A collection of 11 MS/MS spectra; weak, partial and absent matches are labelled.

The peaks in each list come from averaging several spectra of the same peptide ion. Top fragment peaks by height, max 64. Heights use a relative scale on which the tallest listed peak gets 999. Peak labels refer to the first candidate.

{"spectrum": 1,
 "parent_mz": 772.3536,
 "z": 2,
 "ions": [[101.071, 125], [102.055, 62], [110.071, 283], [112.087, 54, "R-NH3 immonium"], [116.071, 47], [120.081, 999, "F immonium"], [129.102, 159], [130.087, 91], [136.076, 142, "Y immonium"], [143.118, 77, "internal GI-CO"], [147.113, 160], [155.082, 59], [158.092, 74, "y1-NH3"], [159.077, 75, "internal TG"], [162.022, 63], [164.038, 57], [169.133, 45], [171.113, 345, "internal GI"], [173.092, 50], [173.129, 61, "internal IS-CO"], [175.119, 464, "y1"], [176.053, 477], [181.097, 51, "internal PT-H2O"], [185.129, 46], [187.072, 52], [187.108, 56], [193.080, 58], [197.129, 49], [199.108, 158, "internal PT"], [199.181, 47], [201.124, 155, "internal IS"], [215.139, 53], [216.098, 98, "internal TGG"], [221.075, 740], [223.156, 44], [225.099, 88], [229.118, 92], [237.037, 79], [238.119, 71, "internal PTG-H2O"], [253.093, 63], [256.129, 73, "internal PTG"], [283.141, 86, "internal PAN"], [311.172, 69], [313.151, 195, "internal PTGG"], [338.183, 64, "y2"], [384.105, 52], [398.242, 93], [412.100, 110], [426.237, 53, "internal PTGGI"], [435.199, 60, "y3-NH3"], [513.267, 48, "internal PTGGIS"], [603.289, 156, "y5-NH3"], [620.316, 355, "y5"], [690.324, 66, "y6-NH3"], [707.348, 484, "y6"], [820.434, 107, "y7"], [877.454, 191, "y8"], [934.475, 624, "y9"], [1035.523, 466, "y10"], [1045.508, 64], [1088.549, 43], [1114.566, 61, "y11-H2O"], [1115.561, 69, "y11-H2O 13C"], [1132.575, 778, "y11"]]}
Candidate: (bz)-FC(cam)PTGGISPANYR (0.99)
Protein's organism: Escherichia coli

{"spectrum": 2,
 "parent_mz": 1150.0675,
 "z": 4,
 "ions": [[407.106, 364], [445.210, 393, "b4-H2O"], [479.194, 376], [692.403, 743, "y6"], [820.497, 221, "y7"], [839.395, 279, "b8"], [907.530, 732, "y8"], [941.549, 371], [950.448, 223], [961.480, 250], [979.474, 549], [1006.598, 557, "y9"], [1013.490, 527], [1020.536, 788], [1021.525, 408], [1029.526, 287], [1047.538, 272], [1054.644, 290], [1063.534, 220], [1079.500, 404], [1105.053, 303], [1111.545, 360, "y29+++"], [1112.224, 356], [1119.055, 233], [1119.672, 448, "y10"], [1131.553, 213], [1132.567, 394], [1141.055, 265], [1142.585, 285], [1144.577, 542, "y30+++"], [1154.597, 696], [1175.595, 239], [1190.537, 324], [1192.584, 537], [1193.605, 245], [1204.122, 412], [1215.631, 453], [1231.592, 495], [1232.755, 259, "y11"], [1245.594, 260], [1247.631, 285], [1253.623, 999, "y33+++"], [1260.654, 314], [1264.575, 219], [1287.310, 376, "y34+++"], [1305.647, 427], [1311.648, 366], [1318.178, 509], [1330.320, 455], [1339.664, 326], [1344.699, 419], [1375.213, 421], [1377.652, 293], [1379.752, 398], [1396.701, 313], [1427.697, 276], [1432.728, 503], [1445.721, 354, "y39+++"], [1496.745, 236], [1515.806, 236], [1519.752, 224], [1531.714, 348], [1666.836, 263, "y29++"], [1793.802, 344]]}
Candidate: FDISFGATPTEVGTEC(cam)FESHKDETFSNALFLLVSKPSTIFK (0.90)
Protein's organism: Escherichia coli

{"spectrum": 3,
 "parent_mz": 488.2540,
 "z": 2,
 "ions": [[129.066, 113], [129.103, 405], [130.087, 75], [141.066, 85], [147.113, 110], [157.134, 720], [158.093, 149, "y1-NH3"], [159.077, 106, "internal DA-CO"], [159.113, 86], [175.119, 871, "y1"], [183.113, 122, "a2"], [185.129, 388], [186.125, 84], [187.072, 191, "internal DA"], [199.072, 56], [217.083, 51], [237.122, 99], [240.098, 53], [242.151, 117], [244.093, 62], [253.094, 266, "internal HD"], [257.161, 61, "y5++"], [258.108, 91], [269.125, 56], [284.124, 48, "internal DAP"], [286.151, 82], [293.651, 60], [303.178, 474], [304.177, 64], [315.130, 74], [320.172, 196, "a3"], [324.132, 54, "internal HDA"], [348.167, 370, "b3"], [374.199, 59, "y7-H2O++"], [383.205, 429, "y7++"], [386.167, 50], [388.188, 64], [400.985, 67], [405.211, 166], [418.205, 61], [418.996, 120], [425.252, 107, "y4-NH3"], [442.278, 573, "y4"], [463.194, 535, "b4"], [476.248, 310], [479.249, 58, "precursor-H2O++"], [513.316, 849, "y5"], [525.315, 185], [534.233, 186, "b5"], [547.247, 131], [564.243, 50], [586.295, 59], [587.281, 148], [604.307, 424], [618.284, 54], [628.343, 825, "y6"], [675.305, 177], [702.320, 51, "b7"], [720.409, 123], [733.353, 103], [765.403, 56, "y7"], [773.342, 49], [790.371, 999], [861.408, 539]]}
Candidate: E(pyro)VHDAPAVR (0.99)
Protein's organism: Escherichia coli

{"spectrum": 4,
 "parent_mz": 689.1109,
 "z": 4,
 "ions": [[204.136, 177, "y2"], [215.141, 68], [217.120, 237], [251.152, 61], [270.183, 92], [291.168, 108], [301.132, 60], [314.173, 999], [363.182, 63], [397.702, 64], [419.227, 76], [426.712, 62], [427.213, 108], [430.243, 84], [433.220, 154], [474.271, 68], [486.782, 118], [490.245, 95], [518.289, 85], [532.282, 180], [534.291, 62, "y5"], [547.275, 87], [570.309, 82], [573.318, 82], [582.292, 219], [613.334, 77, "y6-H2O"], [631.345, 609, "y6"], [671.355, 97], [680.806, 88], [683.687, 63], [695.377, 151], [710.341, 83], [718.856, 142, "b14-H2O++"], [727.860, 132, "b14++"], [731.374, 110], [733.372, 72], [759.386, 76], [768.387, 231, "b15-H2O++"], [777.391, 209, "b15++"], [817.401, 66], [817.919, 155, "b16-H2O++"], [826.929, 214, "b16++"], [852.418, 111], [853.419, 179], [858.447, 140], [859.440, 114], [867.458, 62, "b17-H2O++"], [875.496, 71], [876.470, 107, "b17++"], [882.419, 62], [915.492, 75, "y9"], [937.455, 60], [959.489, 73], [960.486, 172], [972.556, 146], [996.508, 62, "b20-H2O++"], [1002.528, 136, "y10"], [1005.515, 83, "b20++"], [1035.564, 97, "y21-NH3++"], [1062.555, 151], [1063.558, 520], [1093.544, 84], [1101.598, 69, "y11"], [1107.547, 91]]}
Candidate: ETGEIHYGRVPAGSVVVSGNLPSKDGK (0.90)
Protein's organism: Escherichia coli

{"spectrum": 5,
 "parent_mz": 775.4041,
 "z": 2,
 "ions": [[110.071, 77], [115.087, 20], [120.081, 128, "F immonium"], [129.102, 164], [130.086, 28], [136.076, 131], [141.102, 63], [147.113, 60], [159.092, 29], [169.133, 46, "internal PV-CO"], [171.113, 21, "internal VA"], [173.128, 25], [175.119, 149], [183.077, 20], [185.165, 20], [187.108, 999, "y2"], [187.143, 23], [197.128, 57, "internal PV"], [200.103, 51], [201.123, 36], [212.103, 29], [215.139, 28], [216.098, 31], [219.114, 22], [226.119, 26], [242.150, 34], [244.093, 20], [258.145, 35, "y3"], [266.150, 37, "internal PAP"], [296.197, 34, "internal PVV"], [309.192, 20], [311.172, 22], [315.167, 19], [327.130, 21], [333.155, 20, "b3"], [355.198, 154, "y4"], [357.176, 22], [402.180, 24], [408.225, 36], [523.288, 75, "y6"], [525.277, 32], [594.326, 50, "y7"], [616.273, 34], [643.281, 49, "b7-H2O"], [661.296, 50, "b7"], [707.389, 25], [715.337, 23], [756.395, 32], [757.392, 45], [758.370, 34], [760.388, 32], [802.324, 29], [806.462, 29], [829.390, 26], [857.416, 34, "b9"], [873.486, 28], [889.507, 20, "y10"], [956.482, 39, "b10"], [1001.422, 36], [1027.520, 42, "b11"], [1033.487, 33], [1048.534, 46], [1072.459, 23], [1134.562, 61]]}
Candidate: FGQGEAAPVVAPAPAPA (0.99)
Protein's organism: Escherichia coli

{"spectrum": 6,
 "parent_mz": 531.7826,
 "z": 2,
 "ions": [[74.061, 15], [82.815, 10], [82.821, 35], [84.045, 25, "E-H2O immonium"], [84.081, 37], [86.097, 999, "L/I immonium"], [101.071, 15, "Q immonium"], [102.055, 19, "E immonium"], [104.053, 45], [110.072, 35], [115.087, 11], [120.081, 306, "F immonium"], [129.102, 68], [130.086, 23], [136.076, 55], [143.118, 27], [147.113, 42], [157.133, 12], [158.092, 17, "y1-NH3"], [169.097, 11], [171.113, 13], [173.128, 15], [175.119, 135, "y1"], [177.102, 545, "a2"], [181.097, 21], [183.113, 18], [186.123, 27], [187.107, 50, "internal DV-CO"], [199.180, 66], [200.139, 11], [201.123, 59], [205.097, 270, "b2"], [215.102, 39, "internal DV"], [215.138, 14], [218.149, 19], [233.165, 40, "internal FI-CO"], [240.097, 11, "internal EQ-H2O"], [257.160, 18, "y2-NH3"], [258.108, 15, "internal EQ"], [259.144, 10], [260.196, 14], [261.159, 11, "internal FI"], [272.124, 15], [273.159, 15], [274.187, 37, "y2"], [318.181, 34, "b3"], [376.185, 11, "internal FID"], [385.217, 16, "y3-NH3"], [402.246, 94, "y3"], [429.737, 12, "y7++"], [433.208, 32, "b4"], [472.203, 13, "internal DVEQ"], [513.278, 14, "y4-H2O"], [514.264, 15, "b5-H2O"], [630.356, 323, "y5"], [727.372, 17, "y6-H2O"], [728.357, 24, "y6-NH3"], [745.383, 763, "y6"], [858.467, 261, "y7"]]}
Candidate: GFIDVEQVR (0.99)
Protein's organism: Escherichia coli

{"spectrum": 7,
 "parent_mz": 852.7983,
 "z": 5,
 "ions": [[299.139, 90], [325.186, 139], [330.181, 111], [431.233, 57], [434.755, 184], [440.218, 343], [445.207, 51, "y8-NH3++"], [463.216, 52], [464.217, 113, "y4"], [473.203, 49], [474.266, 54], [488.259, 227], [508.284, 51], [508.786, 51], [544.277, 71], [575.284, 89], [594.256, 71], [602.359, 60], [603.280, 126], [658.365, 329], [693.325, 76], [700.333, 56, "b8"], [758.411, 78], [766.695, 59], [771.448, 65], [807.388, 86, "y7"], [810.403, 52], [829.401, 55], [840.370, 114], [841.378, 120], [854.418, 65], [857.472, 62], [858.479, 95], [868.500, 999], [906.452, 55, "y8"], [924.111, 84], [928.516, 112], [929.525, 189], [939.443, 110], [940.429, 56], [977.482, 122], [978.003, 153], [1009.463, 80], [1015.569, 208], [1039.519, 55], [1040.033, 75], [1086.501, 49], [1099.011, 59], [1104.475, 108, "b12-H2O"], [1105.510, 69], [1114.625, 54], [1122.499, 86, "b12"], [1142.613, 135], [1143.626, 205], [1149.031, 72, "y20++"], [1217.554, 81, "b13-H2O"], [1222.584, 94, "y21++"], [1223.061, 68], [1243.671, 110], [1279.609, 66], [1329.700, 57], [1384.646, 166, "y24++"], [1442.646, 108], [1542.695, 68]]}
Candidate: GGTDGAQLSFMGLPC(cam)PNLFTGGYNYHGKHEFVTLEGMEK (0.60)

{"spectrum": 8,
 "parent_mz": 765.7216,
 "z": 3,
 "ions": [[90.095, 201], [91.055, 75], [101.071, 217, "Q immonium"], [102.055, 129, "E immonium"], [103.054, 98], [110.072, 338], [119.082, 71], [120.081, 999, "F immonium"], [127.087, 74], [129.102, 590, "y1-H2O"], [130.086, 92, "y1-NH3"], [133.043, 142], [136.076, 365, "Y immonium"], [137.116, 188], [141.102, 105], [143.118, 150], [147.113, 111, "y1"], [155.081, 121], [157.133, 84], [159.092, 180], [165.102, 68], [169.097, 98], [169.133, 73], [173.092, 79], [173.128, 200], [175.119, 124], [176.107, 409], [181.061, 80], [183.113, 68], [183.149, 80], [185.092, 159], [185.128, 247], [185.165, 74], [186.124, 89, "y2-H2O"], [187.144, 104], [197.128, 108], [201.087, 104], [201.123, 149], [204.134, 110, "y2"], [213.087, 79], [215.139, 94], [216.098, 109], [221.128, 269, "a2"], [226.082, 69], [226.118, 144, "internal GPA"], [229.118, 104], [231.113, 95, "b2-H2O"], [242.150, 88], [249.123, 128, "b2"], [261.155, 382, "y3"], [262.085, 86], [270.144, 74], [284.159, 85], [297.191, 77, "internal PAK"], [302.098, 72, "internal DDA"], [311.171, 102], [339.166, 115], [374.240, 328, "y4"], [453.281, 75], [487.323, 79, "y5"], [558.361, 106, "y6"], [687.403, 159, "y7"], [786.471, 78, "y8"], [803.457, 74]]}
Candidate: FTGPAKVYESQDDAVEAILGGK (0.90)
Protein's organism: Escherichia coli

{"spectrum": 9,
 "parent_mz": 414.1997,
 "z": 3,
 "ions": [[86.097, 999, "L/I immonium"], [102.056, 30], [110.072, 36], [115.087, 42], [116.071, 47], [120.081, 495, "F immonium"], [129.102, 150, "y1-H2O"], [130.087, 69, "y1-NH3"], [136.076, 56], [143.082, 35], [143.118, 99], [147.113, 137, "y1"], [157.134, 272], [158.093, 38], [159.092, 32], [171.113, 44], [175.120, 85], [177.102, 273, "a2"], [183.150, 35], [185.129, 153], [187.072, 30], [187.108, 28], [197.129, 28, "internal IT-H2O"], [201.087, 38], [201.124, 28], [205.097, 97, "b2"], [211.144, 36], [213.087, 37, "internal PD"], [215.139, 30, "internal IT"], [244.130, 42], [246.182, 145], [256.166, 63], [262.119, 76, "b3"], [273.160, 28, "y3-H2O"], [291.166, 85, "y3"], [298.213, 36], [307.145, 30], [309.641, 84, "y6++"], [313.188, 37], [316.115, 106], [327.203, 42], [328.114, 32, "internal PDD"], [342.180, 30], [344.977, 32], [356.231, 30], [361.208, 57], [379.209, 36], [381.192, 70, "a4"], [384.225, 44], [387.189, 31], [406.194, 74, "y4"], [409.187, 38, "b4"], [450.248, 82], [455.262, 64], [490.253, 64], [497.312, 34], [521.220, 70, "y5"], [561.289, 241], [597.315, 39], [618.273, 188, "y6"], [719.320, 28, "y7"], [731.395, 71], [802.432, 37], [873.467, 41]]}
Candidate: GFGFITPDDGSK (0.99)

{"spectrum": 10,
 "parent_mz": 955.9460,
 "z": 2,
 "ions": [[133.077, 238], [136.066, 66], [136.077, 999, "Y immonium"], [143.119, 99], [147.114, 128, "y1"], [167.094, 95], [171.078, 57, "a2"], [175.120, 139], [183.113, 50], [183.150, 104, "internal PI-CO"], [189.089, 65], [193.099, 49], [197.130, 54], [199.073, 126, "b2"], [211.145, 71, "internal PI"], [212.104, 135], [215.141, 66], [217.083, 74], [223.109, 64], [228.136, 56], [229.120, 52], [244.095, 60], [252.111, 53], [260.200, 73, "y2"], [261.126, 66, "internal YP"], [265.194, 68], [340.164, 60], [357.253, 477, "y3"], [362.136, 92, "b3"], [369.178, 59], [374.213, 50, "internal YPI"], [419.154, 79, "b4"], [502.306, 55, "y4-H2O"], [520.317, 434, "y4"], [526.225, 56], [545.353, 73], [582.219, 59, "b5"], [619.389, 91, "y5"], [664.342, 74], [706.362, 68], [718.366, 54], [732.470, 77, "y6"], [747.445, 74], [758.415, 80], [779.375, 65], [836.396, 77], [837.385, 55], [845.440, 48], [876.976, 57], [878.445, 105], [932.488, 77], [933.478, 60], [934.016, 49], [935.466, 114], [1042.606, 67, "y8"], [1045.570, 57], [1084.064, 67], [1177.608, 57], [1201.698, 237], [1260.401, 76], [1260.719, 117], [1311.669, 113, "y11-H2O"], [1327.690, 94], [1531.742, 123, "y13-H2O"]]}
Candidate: E(pyro)SYGYN(deam)GDYFLVYPIK (0.99)
Protein's organism: Escherichia coli

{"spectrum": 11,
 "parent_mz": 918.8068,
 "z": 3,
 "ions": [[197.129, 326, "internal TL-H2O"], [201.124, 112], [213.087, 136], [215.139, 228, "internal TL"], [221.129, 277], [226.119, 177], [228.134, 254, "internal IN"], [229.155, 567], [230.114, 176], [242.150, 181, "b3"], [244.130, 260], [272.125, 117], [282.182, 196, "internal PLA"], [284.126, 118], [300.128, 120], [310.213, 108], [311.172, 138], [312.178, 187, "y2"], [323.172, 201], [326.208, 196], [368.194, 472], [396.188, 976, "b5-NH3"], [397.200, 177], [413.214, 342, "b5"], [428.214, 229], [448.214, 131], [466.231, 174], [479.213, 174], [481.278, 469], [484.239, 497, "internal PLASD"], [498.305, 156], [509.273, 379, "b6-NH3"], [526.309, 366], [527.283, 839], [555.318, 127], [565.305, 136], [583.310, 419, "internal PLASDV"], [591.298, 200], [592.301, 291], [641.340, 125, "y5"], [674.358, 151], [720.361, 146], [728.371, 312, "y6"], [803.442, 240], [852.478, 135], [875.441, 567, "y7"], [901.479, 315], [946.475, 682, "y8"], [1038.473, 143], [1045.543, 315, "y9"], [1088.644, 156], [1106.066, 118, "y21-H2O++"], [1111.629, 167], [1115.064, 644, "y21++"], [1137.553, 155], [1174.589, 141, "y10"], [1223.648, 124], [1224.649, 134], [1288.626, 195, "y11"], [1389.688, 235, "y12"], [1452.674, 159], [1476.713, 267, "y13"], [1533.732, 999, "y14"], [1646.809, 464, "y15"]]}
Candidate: GAINGLPLASDVIGSTNEVAFSDTLHR (0.99)

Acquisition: Sample source (organism): Escherichia coli. Fragmentation mode: HCD.